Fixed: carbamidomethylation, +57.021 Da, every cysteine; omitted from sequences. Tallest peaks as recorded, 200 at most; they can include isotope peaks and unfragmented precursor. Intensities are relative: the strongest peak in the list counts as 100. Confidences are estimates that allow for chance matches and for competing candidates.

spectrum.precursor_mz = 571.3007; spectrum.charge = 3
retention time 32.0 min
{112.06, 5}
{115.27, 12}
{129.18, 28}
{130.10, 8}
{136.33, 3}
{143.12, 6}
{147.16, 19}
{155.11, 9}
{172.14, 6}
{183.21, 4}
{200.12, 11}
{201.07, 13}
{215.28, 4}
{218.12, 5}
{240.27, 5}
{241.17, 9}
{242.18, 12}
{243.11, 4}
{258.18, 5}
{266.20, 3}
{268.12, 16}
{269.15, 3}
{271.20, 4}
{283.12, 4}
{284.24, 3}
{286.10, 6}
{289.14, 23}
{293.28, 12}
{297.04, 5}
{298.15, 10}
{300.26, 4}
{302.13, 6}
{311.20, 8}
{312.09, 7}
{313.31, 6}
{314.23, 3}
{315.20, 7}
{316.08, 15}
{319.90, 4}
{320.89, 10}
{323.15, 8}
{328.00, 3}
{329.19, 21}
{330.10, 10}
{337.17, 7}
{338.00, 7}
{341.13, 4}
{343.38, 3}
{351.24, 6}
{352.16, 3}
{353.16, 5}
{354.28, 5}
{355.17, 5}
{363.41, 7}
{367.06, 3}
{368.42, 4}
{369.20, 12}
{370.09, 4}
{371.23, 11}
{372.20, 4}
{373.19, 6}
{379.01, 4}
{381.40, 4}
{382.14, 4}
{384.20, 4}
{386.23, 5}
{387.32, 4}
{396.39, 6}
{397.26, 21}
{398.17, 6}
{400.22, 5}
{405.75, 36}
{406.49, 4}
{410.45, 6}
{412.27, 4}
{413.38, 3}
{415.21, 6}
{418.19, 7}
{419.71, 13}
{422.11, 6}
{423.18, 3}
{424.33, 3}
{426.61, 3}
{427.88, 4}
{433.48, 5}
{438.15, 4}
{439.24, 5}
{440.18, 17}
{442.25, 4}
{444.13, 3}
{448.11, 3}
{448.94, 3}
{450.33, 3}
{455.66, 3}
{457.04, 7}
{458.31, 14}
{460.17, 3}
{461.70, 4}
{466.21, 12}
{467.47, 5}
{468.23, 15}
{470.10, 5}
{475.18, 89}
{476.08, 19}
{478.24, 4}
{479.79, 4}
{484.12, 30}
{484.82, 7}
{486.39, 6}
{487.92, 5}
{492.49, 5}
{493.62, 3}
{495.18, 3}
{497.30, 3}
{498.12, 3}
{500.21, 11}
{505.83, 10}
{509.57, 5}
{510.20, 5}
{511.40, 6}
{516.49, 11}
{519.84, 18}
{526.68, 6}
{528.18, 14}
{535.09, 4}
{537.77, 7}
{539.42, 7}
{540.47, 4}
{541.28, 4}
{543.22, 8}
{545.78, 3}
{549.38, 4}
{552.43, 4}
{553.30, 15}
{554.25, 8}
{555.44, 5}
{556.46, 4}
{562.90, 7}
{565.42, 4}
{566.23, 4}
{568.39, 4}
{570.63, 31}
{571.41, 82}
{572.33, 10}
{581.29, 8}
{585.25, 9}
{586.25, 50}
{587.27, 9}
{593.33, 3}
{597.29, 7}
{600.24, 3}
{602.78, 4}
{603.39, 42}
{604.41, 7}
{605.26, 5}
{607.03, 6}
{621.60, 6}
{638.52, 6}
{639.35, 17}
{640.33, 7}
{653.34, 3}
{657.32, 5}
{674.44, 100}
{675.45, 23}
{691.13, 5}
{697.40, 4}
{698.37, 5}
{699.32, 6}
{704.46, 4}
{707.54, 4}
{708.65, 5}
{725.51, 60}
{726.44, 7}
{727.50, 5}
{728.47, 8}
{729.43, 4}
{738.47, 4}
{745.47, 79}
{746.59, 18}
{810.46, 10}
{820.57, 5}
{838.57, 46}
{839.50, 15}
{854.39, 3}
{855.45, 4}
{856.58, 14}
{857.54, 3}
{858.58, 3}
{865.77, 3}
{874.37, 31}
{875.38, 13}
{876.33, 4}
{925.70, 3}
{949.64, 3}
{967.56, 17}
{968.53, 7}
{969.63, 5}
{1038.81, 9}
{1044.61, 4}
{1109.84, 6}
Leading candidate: LKEEAPGLEAAQGEAAK 99%
Modifications: none | Calculated mass: 1710.8788 Da | Error: +0.8 ppm | Explained intensity: 38% | Bond coverage: 12 of 16 | Measured neutral mass: 1710.880 Da | Order taken from the database: L1-K2, A5-P6, G13-E14
Identified fragments: 147.16 y1+ | 289.14 y3+ | 475.18 y5+ | 603.39 y6+ | 674.44 y7+ | 745.47 y8+ | 874.37 y9+ | 1044.61 y11+ | 242.18 b2+ | 371.23 b3+ | 500.21 b4+ | 725.51 b7+ | 838.57 b8+ | 419.71 b8++ | 967.56 b9+ | 519.84 b10++ | 129.18 y1-H2O+ | 458.31 y5-NH3+ | 728.47 y8-NH3+ | 553.30 b5-H2O+ | 372.20 b3+ isotope | 476.08 y5+ isotope | 604.41 y6+ isotope | 675.45 y7+ isotope | 726.44 b7+ isotope | 729.43 y8-NH3+ isotope | 746.59 y8+ isotope | 839.50 b8+ isotope | 875.38 y9+ isotope | 968.53 b9+ isotope

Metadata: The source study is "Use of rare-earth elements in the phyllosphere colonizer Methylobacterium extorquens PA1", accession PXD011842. Sample source (organism): Methylorubrum extorquens PA1. Sample conditions: strain: PA1; material: bacterial cells. Proteolytic enzyme: trypsin. Instrument and fragmentation method: Orbitrap Fusion, HCD. Fragment tolerance: 0.5 m/z.